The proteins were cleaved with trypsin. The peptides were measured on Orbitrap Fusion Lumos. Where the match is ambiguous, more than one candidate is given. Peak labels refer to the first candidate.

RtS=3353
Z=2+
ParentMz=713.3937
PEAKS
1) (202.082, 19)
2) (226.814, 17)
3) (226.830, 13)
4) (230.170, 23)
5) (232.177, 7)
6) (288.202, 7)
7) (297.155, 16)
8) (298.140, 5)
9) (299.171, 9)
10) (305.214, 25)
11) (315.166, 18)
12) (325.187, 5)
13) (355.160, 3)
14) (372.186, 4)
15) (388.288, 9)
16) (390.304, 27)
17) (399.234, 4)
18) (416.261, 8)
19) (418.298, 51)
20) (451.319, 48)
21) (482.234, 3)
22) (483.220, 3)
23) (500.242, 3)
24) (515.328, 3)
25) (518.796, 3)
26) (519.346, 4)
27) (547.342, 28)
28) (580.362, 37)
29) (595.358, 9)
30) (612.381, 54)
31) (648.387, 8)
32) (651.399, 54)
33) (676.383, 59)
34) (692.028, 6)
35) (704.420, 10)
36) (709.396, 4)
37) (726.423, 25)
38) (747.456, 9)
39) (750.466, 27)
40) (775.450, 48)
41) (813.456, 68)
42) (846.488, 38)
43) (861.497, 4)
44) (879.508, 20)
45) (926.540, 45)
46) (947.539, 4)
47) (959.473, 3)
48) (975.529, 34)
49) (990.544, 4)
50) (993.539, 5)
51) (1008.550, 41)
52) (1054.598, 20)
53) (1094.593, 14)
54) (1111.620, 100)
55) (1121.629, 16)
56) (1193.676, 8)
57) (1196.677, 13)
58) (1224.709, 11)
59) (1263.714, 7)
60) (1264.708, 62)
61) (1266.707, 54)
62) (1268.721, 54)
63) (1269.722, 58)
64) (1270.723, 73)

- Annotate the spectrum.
  288.202 = y2, 416.261 = y3, 515.328 = y4, 612.381 = y5, 726.423 = y6, 813.456 = y7, 926.540 = y8, 1054.598 = y9, 1111.620 = y10, 1224.709 = y11, 202.082 = b2, 315.166 = b3, 372.186 = b4, 500.242 = b5, 399.234 = y3-NH3, 595.358 = y5-NH3, 709.396 = y6-NH3, 518.796 = y9-H2O^2, 1094.593 = y10-NH3, 297.155 = b3-H2O, 298.140 = b3-NH3, 355.160 = b4-NH3, 482.234 = b5-H2O, 483.220 = b5-NH3, 299.171 = IGQ internal, 325.187 = PVQ internal

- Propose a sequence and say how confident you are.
  NSIGQLSNPVQIR 0.99

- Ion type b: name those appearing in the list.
  b2, b3, b4 and b5.

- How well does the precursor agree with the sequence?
  From the calculated m/z, 713.3941, an error of -0.5 ppm follows.

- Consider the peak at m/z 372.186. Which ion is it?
  mz=372.186; ion=b4; description=the first 4 residues (NSIG), charge 1+

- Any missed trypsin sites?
  No.